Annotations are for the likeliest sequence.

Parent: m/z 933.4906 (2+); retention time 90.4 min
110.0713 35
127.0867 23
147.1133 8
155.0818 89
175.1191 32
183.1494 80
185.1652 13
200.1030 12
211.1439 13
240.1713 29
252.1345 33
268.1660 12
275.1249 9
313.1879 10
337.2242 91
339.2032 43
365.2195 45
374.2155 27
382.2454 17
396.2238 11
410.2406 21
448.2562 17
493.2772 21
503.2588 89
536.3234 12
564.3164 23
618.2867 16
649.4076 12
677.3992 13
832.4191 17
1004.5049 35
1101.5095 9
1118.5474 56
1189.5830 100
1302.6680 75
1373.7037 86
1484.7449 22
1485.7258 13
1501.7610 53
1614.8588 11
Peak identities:
  175.1191 y1
  374.2155 y3
  503.2588 y4
  618.2867 y5
  832.4191 y7
  1004.5049 y9
  1118.5474 y10
  1189.5830 y11
  1302.6680 y12
  1373.7037 y13
  1501.7610 y14
  1614.8588 y15
  155.0818 b2
  252.1345 b3
  365.2195 b4
  493.2772 b5
  564.3164 b6
  677.3992 b7
  1101.5095 y10-NH3
  1484.7449 y14-NH3
  127.0867 a2
  337.2242 a4
  536.3234 a6
  649.4076 a7
  183.1494 int(PI-CO)
  200.1030 int(QA)
  211.1439 int(PI)
  268.1660 int(GPI)
  313.1879 int(IQA)
  339.2032 int(PIQ)
  396.2238 int(GPIQ)
  410.2406 int(PIQA)
Top candidate: PGPIQALANATTLDEAQR (confident, 99%)
Molecular formula: C79H132N24O28
Share of listed intensity explained: 89%
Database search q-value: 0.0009
Specificity: one end was not made by the enzyme
Order not shown by the fragments: P1-G2, A10-T11, T12-L13, A16-Q17

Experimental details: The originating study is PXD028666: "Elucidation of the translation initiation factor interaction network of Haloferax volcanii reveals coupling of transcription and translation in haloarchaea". Derived from Haloferax volcanii. The sample: material: cytoplasmic extract, nickel affinity eluate; extract: His6-tag co-affinity isolation, tryptic digest. Proteolytic enzyme: trypsin. Peptides were fragmented with HCD and the spectra were recorded on LTQ Orbitrap Velos.